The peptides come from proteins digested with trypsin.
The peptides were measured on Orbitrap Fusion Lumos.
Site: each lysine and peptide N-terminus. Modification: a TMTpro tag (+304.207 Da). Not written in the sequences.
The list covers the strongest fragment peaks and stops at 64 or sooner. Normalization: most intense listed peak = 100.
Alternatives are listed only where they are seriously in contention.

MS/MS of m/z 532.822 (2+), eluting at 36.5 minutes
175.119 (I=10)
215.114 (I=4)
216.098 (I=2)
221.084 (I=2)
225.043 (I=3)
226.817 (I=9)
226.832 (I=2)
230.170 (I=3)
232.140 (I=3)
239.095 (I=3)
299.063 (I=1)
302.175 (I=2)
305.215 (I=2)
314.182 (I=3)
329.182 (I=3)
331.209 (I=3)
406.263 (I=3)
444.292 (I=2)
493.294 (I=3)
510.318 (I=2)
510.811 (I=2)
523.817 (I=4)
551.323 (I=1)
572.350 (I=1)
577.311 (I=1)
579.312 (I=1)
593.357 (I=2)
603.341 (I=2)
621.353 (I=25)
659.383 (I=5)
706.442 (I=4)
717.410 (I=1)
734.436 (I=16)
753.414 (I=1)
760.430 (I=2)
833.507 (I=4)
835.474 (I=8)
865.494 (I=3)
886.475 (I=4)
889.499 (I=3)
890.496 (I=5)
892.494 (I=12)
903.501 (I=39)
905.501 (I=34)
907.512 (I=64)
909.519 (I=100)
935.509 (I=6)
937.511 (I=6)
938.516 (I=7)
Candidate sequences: {"TSQIVGR": "99%"}
Chemical formula: C39[13C]7H82N12[15N]2O14
Monoisotopic mass: 1063.6310 Da
Annotation: 175.119 y_1, 215.114 y_2-NH3, 232.140 y_2, 305.215 tag ion, 314.182 y_3-NH3, 329.182 SQI internal, 331.209 y_3, 406.263 b_1, 444.292 y_4, 493.294 b_2, 523.817 p-H2O^2, 572.350 y_5, 593.357 a_3, 603.341 b_3-H2O, 621.353 b_3, 659.383 y_6, 706.442 a_4, 717.410 b_4-NH3, 734.436 b_4, 833.507 b_5